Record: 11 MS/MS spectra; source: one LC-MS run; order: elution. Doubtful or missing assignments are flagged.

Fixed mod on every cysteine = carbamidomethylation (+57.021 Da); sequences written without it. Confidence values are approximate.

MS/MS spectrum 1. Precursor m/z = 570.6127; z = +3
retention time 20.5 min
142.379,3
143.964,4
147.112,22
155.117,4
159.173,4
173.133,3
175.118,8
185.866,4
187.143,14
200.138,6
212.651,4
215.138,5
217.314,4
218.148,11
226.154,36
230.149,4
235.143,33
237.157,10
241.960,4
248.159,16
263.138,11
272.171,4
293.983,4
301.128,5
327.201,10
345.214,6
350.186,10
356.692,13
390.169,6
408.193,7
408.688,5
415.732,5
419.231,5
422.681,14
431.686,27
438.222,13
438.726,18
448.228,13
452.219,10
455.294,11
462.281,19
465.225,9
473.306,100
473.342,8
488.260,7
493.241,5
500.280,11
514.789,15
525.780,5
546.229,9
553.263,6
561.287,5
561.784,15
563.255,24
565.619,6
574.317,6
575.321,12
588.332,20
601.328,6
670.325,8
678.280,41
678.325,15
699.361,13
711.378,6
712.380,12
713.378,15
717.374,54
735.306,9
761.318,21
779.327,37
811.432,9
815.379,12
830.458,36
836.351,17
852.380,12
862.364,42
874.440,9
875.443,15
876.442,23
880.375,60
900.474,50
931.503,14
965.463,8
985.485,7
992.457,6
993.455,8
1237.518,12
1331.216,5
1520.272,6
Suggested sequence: RYQDDTTIEDPKTK (0.99)
Chemical formula: C72H116N20O28; Share of listed intensity explained: 55%; Bonds covered: 10 of 13; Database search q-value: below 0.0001; Organism: Flavobacterium johnsoniae; Order not shown by the fragments: R1-Q3, P11-K12
Matched peaks:
m/z 147.112: y(1)
m/z 248.159: y(2)
m/z 473.306: y(4)
m/z 237.157: y(4)++
m/z 588.332: y(5)
m/z 717.374: y(6)
m/z 830.458: y(7)
m/z 415.732: y(7)++
m/z 931.503: y(8)
m/z 448.228: b(3)
m/z 563.255: b(4)
m/z 678.280: b(5)
m/z 779.327: b(6)
m/z 390.169: b(6)++
m/z 880.375: b(7)
m/z 993.455: b(8)
m/z 1237.518: b(10)
m/z 230.149: y(2)-H2O
m/z 455.294: y(4)-H2O
m/z 699.361: y(6)-H2O
m/z 350.186: y(6)-H2O++
m/z 546.229: b(4)-NH3
m/z 761.318: b(6)-H2O
m/z 862.364: b(7)-H2O
m/z 431.686: b(7)-H2O++
m/z 852.380: a(7)
m/z 965.463: a(8)
m/z 187.143: int TI-CO
m/z 215.138: int TI
m/z 226.154: int PK
m/z 327.201: int PKT

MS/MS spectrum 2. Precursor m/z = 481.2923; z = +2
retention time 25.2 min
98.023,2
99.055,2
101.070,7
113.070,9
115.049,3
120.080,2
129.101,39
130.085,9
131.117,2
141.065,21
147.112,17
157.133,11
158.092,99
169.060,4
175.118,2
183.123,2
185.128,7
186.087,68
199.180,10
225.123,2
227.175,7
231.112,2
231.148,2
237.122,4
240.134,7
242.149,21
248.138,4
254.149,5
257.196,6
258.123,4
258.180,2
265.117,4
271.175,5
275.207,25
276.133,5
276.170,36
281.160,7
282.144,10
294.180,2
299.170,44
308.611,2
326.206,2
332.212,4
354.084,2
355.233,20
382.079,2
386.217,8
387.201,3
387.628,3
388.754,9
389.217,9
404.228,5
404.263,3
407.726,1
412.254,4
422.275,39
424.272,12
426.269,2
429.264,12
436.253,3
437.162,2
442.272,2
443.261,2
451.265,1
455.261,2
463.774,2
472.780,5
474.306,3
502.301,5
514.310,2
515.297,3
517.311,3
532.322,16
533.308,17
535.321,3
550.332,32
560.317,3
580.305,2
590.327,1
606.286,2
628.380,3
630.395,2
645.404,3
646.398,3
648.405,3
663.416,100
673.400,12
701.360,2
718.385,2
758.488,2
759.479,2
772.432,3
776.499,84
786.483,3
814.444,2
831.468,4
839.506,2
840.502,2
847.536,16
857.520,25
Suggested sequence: NALLQFKK (0.99)
Chemical formula: C45H76N12O11; Share of listed intensity explained: 79%; Bonds covered: 7 of 7; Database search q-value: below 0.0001; Organism: Flavobacterium johnsoniae; Order not shown by the fragments: none
Matched peaks:
m/z 147.112: y(1)
m/z 275.207: y(2)
m/z 422.275: y(3)
m/z 550.332: y(4)
m/z 663.416: y(5)
m/z 332.212: y(5)++
m/z 776.499: y(6)
m/z 388.754: y(6)++
m/z 847.536: y(7)
m/z 424.272: y(7)++
m/z 186.087: b(2)
m/z 299.170: b(3)
m/z 412.254: b(4)
m/z 129.101: y(1)-H2O
m/z 130.085: y(1)-NH3
m/z 257.196: y(2)-H2O
m/z 258.180: y(2)-NH3
m/z 404.263: y(3)-H2O
m/z 532.322: y(4)-H2O
m/z 533.308: y(4)-NH3
m/z 759.479: y(6)-NH3
m/z 169.060: b(2)-NH3
m/z 281.160: b(3)-H2O
m/z 282.144: b(3)-NH3
m/z 158.092: a(2)
m/z 271.175: a(3)
m/z 472.780: precursor-NH3++
m/z 157.133: int AL-CO
m/z 185.128: int AL
m/z 199.180: int LL-CO
m/z 227.175: int LL
m/z 242.149: int LQ
m/z 248.138: int QF-CO
m/z 276.133: int QF
m/z 276.170: int FK
m/z 355.233: int LLQ
m/z 389.217: int LQF
m/z 404.228: int QFK
m/z 426.269: int ALLQ
m/z 502.301: int LLQF
m/z 517.311: int LQFK
m/z 101.070: imm. Q
m/z 120.080: imm. F

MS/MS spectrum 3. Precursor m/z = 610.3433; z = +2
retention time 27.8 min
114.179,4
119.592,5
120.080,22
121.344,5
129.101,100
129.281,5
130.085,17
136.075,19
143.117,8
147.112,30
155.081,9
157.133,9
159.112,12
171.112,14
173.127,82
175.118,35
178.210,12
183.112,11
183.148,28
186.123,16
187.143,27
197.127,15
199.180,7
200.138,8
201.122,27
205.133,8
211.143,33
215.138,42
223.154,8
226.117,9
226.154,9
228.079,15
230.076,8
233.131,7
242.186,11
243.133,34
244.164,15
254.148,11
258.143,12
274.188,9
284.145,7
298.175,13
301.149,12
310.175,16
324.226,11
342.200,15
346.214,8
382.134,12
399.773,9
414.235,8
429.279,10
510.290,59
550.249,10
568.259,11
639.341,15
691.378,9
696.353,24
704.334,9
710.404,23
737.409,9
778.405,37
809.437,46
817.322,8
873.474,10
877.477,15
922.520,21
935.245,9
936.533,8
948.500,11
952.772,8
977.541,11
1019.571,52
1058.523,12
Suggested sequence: SLPLIKEEYK (0.90)
Chemical formula: C57H94N12O17; Share of listed intensity explained: 44%; Bonds covered: 7 of 9; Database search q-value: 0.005; Organism: Flavobacterium johnsoniae; Order not shown by the fragments: S1-L2
Matched peaks:
m/z 147.112: y(1)
m/z 310.175: y(2)
m/z 568.259: y(4)
m/z 696.353: y(5)
m/z 809.437: y(6)
m/z 922.520: y(7)
m/z 1019.571: y(8)
m/z 510.290: y(8)++
m/z 201.122: b(2)
m/z 298.175: b(3)
m/z 129.101: y(1)-H2O
m/z 130.085: y(1)-NH3
m/z 550.249: y(4)-H2O
m/z 183.112: b(2)-H2O
m/z 173.127: a(2)
m/z 324.226: int LPL
m/z 710.404: int PLIKEE
m/z 136.075: imm. Y

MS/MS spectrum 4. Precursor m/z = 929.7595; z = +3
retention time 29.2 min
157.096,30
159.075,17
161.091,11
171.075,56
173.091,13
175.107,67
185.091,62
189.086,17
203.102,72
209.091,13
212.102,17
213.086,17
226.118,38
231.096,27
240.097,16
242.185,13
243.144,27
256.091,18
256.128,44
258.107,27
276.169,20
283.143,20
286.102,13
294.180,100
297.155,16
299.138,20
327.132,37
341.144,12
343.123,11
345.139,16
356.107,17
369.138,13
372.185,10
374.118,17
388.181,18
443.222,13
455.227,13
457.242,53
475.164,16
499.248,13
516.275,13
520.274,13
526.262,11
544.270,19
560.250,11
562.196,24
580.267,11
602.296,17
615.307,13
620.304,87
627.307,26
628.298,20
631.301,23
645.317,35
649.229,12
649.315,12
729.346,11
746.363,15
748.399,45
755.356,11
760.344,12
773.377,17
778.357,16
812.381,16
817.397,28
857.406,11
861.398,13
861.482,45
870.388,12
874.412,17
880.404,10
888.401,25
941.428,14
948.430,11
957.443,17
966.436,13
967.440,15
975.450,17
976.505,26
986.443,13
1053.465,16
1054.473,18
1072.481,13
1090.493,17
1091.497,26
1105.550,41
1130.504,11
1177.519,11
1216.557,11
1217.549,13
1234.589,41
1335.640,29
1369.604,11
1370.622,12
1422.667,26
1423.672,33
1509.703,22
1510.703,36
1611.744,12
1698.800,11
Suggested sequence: TTANKETAGTDSTSSTEEDLKYYFK (0.99)
Chemical formula: C119H183N29O48; Share of listed intensity explained: 66%; Bonds covered: 19 of 24; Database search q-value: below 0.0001; Organism: Flavobacterium johnsoniae; Order not shown by the fragments: A3-N4, G9-D11, F24-K25
Matched peaks:
m/z 294.180: y(2)
m/z 457.242: y(3)
m/z 620.304: y(4)
m/z 748.399: y(5)
m/z 861.482: y(6)
m/z 976.505: y(7)
m/z 1105.550: y(8)
m/z 1234.589: y(9)
m/z 1335.640: y(10)
m/z 1422.667: y(11)
m/z 1509.703: y(12)
m/z 755.356: y(12)++
m/z 203.102: b(2)
m/z 388.181: b(4)
m/z 516.275: b(5)
m/z 645.317: b(6)
m/z 746.363: b(7)
m/z 817.397: b(8)
m/z 1090.493: b(11)
m/z 1177.519: b(12)
m/z 276.169: y(2)-H2O
m/z 602.296: y(4)-H2O
m/z 544.270: y(8)-H2O++
m/z 948.430: y(16)-H2O++
m/z 185.091: b(2)-H2O
m/z 256.128: b(3)-H2O
m/z 499.248: b(5)-NH3
m/z 627.307: b(6)-H2O
m/z 1072.481: b(11)-H2O
m/z 580.267: b(12)-H2O++
m/z 175.107: a(2)
m/z 159.075: int GT
m/z 161.091: int ST-CO
m/z 171.075: int ST-H2O
m/z 173.091: int TA
m/z 189.086: int ST
m/z 213.086: int ET-H2O
m/z 231.096: int ET
m/z 242.185: int LK
m/z 243.144: int NK
m/z 299.138: int YY-CO
m/z 327.132: int YY
m/z 345.139: int AGTD
m/z 356.107: int EED-H2O
m/z 372.185: int NKE
m/z 374.118: int EED
m/z 443.222: int ANKE
m/z 455.227: int KYY
m/z 475.164: int TEED
m/z 520.274: int DLKY
m/z 1423.672: y(11) isotope
m/z 1510.703: y(12) isotope

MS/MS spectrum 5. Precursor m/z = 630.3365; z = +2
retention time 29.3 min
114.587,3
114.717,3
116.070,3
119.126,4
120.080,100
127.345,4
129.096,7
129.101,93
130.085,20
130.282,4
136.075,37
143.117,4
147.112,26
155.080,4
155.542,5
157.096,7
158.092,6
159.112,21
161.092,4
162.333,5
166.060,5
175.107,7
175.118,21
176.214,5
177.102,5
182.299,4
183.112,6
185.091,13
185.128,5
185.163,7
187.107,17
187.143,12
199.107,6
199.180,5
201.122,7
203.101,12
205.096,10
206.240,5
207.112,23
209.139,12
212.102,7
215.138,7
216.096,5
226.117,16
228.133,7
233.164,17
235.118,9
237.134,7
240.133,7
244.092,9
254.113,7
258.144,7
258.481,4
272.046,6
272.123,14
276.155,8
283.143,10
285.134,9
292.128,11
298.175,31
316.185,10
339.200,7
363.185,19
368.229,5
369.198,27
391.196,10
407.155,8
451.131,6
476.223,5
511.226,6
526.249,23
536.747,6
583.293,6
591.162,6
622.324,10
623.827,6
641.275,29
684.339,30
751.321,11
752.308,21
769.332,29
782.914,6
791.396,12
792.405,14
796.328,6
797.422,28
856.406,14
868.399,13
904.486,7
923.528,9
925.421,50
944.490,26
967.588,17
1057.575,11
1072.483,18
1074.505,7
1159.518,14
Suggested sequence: TTLFITVDHGR (0.99)
Chemical formula: C56H90N16O17; Share of listed intensity explained: 27%; Bonds covered: 7 of 10; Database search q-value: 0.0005; Organism: Flavobacterium johnsoniae; Order not shown by the fragments: V7-D8, H9-G10
Matched peaks:
m/z 175.118: y(1)
m/z 369.198: y(3)
m/z 583.293: y(5)
m/z 684.339: y(6)
m/z 797.422: y(7)
m/z 944.490: y(8)
m/z 1057.575: y(9)
m/z 203.101: b(2)
m/z 316.185: b(3)
m/z 158.092: y(1)-NH3
m/z 283.143: y(5)-H2O++
m/z 185.091: b(2)-H2O
m/z 298.175: b(3)-H2O
m/z 175.107: a(2)
m/z 120.080: imm. F
Probably co-isolated: VSFGVQDYSEK (2+, m/z 629.80): y(1) 147.112, b(2) 187.107, y(2) 276.155, y(3) 363.185, b(4) 391.196, y(4) 526.249, y(5) 641.275, y(6) 769.332, y(7) 868.399, y(8) 925.421, y(9) 1072.483, y(10) 1159.518

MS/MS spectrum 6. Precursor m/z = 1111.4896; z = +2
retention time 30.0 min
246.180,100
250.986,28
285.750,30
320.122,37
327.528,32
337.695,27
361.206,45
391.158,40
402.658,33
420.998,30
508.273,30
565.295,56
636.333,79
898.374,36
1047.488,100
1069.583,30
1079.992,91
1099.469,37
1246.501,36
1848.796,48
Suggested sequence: GSNSEREM[+15.9949]ANAM[+15.9949]YLAGFDVK (0.90)
Chemical formula: C92H144N26O34S2; Share of listed intensity explained: 49%; Bonds covered: 5 of 19; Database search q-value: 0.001; Organism: Flavobacterium johnsoniae; Order not shown by the fragments: G1-L14, V19-K20
Matched peaks:
m/z 246.180: y(2)
m/z 361.206: y(3)
m/z 508.273: y(4)
m/z 565.295: y(5)
m/z 636.333: y(6)
m/z 1099.469: b(11)-CH4SO
m/z 1246.501: b(12)-CH4SO
m/z 320.122: int GFD
m/z 391.158: int AGFD

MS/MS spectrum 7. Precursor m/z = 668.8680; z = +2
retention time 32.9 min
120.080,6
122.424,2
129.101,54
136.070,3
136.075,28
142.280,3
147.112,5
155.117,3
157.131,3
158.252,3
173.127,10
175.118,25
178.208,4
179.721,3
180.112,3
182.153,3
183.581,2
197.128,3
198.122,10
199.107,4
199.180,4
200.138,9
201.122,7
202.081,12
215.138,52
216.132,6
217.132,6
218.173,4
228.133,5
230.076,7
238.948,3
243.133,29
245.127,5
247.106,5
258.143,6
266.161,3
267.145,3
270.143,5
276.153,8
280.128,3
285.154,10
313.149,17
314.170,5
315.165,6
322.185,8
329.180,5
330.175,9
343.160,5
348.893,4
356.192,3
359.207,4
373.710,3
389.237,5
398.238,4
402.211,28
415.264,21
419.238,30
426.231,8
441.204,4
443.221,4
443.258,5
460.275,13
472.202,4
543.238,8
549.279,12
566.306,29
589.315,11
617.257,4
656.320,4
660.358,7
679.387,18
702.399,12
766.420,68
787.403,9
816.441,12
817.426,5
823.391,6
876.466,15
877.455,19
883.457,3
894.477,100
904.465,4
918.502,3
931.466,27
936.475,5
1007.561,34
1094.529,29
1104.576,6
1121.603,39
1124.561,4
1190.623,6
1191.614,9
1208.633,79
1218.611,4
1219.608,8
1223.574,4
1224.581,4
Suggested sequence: KSNIQSIFPFR (0.99)
Chemical formula: C62H97N17O16; Share of listed intensity explained: 59%; Bonds covered: 10 of 10; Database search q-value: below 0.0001; Organism: Flavobacterium johnsoniae; Order not shown by the fragments: none
Matched peaks:
m/z 175.118: y(1)
m/z 322.185: y(2)
m/z 419.238: y(3)
m/z 566.306: y(4)
m/z 679.387: y(5)
m/z 766.420: y(6)
m/z 894.477: y(7)
m/z 1007.561: y(8)
m/z 1121.603: y(9)
m/z 1208.633: y(10)
m/z 216.132: b(2)
m/z 330.175: b(3)
m/z 443.258: b(4)
m/z 918.502: b(8)
m/z 402.211: y(3)-NH3
m/z 549.279: y(4)-NH3
m/z 876.466: y(7)-H2O
m/z 877.455: y(7)-NH3
m/z 1104.576: y(9)-NH3
m/z 1190.623: y(10)-H2O
m/z 1191.614: y(10)-NH3
m/z 198.122: b(2)-H2O
m/z 199.107: b(2)-NH3
m/z 313.149: b(3)-NH3
m/z 426.231: b(4)-NH3
m/z 415.264: a(4)
m/z 660.358: precursor-NH3++
m/z 173.127: int SI-CO
m/z 200.138: int NI-CO
m/z 201.122: int SI
m/z 202.081: int SN
m/z 217.132: int FP-CO
m/z 228.133: int NI
m/z 245.127: int FP
m/z 315.165: int SNI
m/z 329.180: int IQS
m/z 356.192: int NIQ
m/z 443.221: int SNIQ
m/z 120.080: imm. F

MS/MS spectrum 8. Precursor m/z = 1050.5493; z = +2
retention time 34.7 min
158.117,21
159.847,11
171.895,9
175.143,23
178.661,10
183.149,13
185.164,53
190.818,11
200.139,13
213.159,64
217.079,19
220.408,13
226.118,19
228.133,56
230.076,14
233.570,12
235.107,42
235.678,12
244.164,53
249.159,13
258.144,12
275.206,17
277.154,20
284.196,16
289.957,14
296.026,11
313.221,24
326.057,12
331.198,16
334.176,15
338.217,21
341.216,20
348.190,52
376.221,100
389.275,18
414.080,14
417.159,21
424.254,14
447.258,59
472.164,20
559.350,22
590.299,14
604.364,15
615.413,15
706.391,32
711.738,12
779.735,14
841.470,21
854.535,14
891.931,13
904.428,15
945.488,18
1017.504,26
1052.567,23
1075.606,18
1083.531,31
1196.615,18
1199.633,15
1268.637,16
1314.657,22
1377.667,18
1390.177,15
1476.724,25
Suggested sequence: GGLILM[+15.9949]GKDFPNPQGLTTPK (0.90)
Chemical formula: C94H154N24O28S; Share of listed intensity explained: 17%; Bonds covered: 7 of 19; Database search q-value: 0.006; Organism: Flavobacterium johnsoniae; Order not shown by the fragments: G1-L3, L5-K8, P11-N12, P13-T18, P19-K20
Matched peaks:
m/z 244.164: y(2)
m/z 841.470: y(8)
m/z 1052.567: y(10)
m/z 1199.633: y(11)
m/z 1314.657: y(12)
m/z 228.133: b(3)
m/z 341.216: b(4)
m/z 200.139: a(3)
m/z 313.221: a(4)
Probably co-isolated: VIYAIYNDDDVLM[+15.9949]NAVKK (2+, m/z 1050.53): b(2) 213.159, y(2) 275.206, b(3) 376.221, b(4) 447.258, y(5) 559.350, y(6) 706.391, y(12) 1377.667

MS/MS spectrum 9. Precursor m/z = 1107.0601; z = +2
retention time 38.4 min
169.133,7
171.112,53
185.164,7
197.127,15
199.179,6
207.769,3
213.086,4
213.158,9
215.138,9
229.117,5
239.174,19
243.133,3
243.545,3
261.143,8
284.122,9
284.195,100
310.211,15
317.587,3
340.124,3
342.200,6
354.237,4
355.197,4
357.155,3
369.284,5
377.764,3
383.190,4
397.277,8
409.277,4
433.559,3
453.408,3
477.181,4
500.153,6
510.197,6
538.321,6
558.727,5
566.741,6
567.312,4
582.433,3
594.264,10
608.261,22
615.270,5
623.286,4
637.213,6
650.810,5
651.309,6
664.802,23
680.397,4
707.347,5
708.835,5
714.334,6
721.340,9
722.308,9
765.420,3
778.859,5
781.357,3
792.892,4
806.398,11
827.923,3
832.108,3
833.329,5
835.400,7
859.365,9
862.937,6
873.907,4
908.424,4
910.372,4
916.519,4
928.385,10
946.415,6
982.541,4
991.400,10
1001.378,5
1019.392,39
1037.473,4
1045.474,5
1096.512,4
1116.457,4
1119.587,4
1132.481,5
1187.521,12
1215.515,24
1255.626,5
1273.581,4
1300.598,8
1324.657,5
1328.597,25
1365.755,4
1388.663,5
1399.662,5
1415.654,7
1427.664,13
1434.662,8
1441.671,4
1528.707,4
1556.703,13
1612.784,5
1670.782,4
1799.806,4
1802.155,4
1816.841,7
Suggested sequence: AVILPDAVHSDHCPVLVEIE (0.99)
Chemical formula: C98H157N25O31S; Share of listed intensity explained: 35%; Bonds covered: 11 of 19; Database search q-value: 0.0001; Organism: Flavobacterium johnsoniae; Order not shown by the fragments: A1-V2, P5-A7, S10-H12, P14-V15, V17-E18, I19-E20
Matched peaks:
m/z 261.143: y(2)
m/z 1434.662: y(12)
m/z 1816.841: y(16)
m/z 171.112: b(2)
m/z 284.195: b(3)
m/z 397.277: b(4)
m/z 680.397: b(7)
m/z 916.519: b(9)
m/z 1255.626: b(12)
m/z 1415.654: b(13)
m/z 806.398: b(15)++
m/z 862.937: b(16)++
m/z 243.133: y(2)-H2O
m/z 708.835: y(12)-H2O++
m/z 369.284: a(4)
m/z 284.122: int PDA
m/z 310.211: int PVL
m/z 340.124: int HSD
m/z 342.200: int LVE
m/z 357.155: int CPV
m/z 383.190: int PDAV
m/z 409.277: int PVLV
m/z 477.181: int HSDH
m/z 500.153: int SDHC
m/z 538.321: int PVLVE

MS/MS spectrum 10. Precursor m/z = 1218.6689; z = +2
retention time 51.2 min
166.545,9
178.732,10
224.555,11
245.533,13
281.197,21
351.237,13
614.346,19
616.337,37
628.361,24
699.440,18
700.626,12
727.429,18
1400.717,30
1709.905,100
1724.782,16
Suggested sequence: KAVISEVPVIWEILQDAIEQR (0.60)
Matched peaks:
m/z 616.337: y(5)
m/z 1400.717: y(11)
m/z 1709.905: y(14)
m/z 628.361: b(6)
m/z 727.429: b(7)
m/z 281.197: b(3)-H2O

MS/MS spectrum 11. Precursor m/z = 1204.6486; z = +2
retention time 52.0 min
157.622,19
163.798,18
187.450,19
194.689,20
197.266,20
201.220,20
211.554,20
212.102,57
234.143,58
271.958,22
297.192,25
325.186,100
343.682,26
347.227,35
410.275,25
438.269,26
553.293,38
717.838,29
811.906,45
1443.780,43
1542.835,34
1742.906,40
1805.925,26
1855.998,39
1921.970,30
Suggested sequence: DLPNLLAEVEEGRDAINVILSK (0.90)
Chemical formula: C105H178N28O36; Share of listed intensity explained: 55%; Bonds covered: 7 of 21; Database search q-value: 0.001; Organism: Flavobacterium johnsoniae; Order not shown by the fragments: D1-L5, A7-E8, E10-A15, I16-I19, S21-K22
Matched peaks:
m/z 234.143: y(2)
m/z 347.227: y(3)
m/z 1443.780: y(13)
m/z 1542.835: y(14)
m/z 1742.906: y(16)
m/z 1855.998: y(17)
m/z 553.293: b(5)
m/z 811.906: b(15)++
m/z 325.186: int LPN
m/z 438.269: int LPNL

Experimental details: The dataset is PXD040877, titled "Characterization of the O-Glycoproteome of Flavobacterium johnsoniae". The sample under study is from Flavobacterium johnsoniae UW101. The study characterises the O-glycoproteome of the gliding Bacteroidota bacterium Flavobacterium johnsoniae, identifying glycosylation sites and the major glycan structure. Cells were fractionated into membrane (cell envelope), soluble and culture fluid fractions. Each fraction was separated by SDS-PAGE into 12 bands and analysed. Sample conditions: strain: UW101; material: soluble fraction; extract: SDS-PAGE gel bands, trypsin digest. The sample was digested using trypsin. Instrument for these spectra: Orbitrap Fusion Lumos.